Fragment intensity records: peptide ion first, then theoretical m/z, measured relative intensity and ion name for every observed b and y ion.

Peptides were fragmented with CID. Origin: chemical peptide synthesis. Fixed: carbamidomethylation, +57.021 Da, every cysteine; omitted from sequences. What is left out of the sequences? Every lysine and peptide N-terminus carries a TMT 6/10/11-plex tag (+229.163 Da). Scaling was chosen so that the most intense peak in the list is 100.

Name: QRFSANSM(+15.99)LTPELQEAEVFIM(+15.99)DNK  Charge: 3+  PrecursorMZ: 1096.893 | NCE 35
376.28 11 y1
490.32 37 y2
605.35 16 y3
620.83 5 y8^2
640.83 5 b9^2
691.36 26 b10^2
752.38 21 y4
804.41 16 b12^2
819.47 5 b5
860.95 11 b13^2
865.47 32 y5
905.96 5 y13^2
924.98 16 b14^2
933.51 11 b6
954.48 32 y14^2
989.50 42 b15^2
1005.01 11 y15^2
1012.53 68 y6
1020.54 5 b7
1025.02 42 b16^2
1061.55 100 y16^2
1111.60 21 y7
1135.07 5 y17^2
1139.07 74 b18^2
1212.61 53 b19^2
1240.64 16 y8
1269.15 16 b20^2
1271.12 16 y20^2
1280.66 11 b9
1311.68 26 y9
1314.64 5 y21^2
1342.67 21 b21^2
1381.71 32 b10
1400.18 21 b22^2
1440.72 11 y10
1466.23 5 y23^2
1568.78 16 y11
1907.96 16 y14

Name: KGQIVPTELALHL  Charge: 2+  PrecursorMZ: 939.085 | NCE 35
269.16 2 y2
382.24 3 y3
453.28 4 y4
541.36 3 b6^2
553.33 1 y10^2
566.37 3 y5
587.43 9 b1
591.88 1 b7^2
644.45 1 b2
656.41 11 b8^2
695.41 7 y6
712.95 30 b9^2
748.47 88 b10^2
772.51 6 b3
796.46 2 y7
805.01 99 b11^2
873.54 100 b12^2
885.59 17 b4
893.51 22 y8
984.66 46 b5
992.58 3 y9
1182.76 2 b7
1290.74 4 y12
1311.80 10 b8
1424.89 7 b9
1495.92 14 b10
1609.01 32 b11

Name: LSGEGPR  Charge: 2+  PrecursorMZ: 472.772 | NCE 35
175.12 24 y1
272.17 5 y2
329.19 90 y3
343.25 14 b1
430.29 14 b2
458.24 48 y4
487.31 10 b3
515.26 5 y5
602.29 19 y6
616.35 100 b4
673.37 19 b5
770.42 19 b6

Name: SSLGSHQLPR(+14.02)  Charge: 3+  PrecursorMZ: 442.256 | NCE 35
143.60 1 y2^2
189.13 13 y1
264.17 2 y4^2
286.19 26 y2
317.20 6 b1
332.70 48 y5^2
376.21 10 y6^2
399.27 100 y3
404.23 9 b2
404.72 15 y7^2
461.27 8 y8^2
463.75 52 b7^2
504.78 4 y9^2
517.32 4 b3
520.29 21 b8^2
527.33 91 y4
568.82 6 b9^2
574.34 12 b4
661.37 24 b5
664.39 8 y5
751.42 2 y6
798.43 6 b6
808.44 4 y7

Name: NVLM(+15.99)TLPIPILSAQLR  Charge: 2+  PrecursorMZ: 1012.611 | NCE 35
344.21 10 b1
416.26 3 y3
443.28 16 b2
556.37 23 b3
574.33 3 y5
687.41 16 y6
703.40 10 b4
734.93 3 y13^2
791.47 3 y14^2
800.50 3 y7
804.45 13 b5
897.55 39 y8
917.53 32 b6
1107.69 100 y10
1127.67 16 b8
1220.77 16 y11
1321.82 19 y12
1337.81 3 b10
1468.86 10 y13
1581.94 6 y14
1681.01 3 y15

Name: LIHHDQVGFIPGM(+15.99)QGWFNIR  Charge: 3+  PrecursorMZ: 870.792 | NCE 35
343.25 3 b1
365.73 2 b4^2
402.25 2 y3
423.25 9 b5^2
456.34 5 b2
487.27 20 b6^2
534.26 1 y8^2
536.81 25 b7^2
549.31 5 y4
562.77 1 y9^2
565.32 42 b8^2
593.40 10 b3
611.30 36 y10^2
638.85 100 b9^2
667.84 5 y11^2
695.40 97 b10^2
730.46 7 b4
735.39 6 y5
741.37 3 y12^2
743.92 3 b11^2
769.88 2 y13^2
772.43 4 b12^2
792.42 9 y6
819.42 4 y14^2
845.48 15 b5
883.45 2 y15^2
909.98 3 b14^2
920.47 7 y7
938.49 3 b15^2
940.96 2 y16^2
973.54 4 b6
1009.49 5 y17^2
1031.53 4 b16^2
1067.51 3 y8
1072.61 3 b7
1078.02 1 y18^2
1105.06 4 b17^2
1124.53 4 y9
1129.63 2 b8
1134.56 2 y19^2
1162.09 2 b18^2
1218.63 7 b19^2
1221.58 89 y10
1276.70 5 b9
1334.67 6 y11
1389.78 18 b10
1481.74 1 y12
1538.76 5 y13
1637.83 1 y14

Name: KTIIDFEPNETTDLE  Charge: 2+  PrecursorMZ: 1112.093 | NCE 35
587.43 4 b1
653.39 7 b7^2
688.48 2 b2
701.92 2 b8^2
758.94 4 b9^2
801.56 6 b3
823.46 17 b10^2
873.99 10 b11^2
914.64 11 b4
918.41 18 y8
924.51 4 b12^2
982.02 100 b13^2
1029.67 44 b5
1038.57 32 b14^2
1047.45 3 y9
1176.74 11 b6
1194.52 4 y10
1305.78 52 b7
1516.88 2 b9
1645.92 3 b10

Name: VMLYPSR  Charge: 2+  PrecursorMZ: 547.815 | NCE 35
175.12 18 y1
262.15 1 y2
329.24 33 b1
359.20 13 y3
460.28 28 b2
522.27 17 y4
573.36 48 b3
635.35 18 y5
736.43 100 b4
766.39 74 y6
833.48 2 b5
920.51 30 b6

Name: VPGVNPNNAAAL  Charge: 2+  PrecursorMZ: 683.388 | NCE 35
329.24 57 b1
573.30 10 y6
582.38 100 b4
670.35 12 y7
696.42 18 b5
784.39 12 y8
907.52 4 b7
1021.56 4 b8
1037.54 65 y11
1092.60 6 b9

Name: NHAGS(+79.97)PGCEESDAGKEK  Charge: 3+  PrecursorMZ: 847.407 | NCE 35
344.21 2 b1
376.28 3 y1
460.30 2 y4^2
481.27 4 b2
495.82 28 y5^2
505.32 2 y2
552.31 4 b3
553.33 2 y6^2
596.85 5 y7^2
609.33 2 b4
610.24 1 b9^2
661.37 9 y8^2
674.76 1 b10^2
718.28 1 b11^2
725.89 5 y9^2
775.79 5 b12^2
776.33 3 b5
805.91 8 y10^2
811.31 3 b13^2
834.42 2 y11^2
882.95 100 y12^2
919.60 2 y4
990.63 4 y5
994.96 2 y14^2
1018.45 2 b15^2
1030.47 1 y15^2
1082.97 2 b16^2
1090.43 1 b8
1099.00 3 y16^2
1105.66 1 y6
1192.69 3 y7
1348.52 1 b10
1550.58 3 b12

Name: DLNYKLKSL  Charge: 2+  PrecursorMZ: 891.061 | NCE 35
345.20 7 b1
458.28 3 b2
546.83 2 b5^2
572.32 5 b3
576.39 9 y3
603.37 4 b6^2
605.40 3 y6^2
662.42 5 y7^2
689.48 9 y4
718.97 100 y8^2
735.39 5 b4
782.00 52 b7^2
825.51 26 b8^2
1046.73 10 y5
1092.65 10 b5
1205.73 8 b6
1209.80 8 y6
1323.84 8 y7
1436.92 8 y8